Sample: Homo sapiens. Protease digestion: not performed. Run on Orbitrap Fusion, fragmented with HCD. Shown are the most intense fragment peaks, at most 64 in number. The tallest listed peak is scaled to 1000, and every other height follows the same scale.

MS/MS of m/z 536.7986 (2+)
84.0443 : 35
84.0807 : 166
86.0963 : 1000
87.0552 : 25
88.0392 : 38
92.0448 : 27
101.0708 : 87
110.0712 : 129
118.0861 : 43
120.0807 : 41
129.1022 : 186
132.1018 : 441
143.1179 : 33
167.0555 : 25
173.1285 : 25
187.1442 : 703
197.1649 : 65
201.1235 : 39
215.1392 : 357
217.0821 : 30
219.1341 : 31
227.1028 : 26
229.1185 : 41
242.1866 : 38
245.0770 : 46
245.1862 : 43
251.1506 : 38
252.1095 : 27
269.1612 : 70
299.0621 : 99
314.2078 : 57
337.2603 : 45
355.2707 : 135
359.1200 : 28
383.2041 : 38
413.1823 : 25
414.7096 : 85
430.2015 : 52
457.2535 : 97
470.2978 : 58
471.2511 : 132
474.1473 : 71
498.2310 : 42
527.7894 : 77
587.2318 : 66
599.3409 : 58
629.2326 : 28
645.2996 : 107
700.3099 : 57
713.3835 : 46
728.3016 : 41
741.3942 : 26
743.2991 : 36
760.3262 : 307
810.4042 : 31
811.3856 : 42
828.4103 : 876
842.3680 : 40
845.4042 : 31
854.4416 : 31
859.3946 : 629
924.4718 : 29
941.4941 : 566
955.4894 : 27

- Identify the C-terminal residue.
  Leucine or isoleucine, written L/I.

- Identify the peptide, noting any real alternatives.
  KLIDENDLL (prob. 99%)

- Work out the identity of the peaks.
  y1 = 132.10, y2 = 245.19, b2 = 242.19, b3 = 355.27, b4 = 470.30, b5 = 599.34, b6 = 713.38, b7 = 828.41, b7++ = 414.71, b8 = 941.49, b8++ = 471.25, y6-H2O = 700.31, b3-H2O = 337.26, b7-H2O = 810.40, b7-NH3 = 811.39, b8-NH3 = 924.47, precursor-H2O++ = 527.79, int ID-CO = 201.12, int DE-CO = 217.08, int ID = 229.12, int DE = 245.08, int DEN = 359.12, int DEND = 474.15, Imm-E-H2O = 84.04, Imm-K-NH3 = 84.08, Imm-L/I = 86.10, Imm-N = 87.06, Imm-D = 88.04
Likely also present: TLVDFDNHL, 2+, precursor 537.27. Ions: b2 = 215.14, y2 = 269.16, b3 = 314.21, y3 = 383.20, y4 = 498.23, y5 = 645.30, y6 = 760.33, y7 = 859.39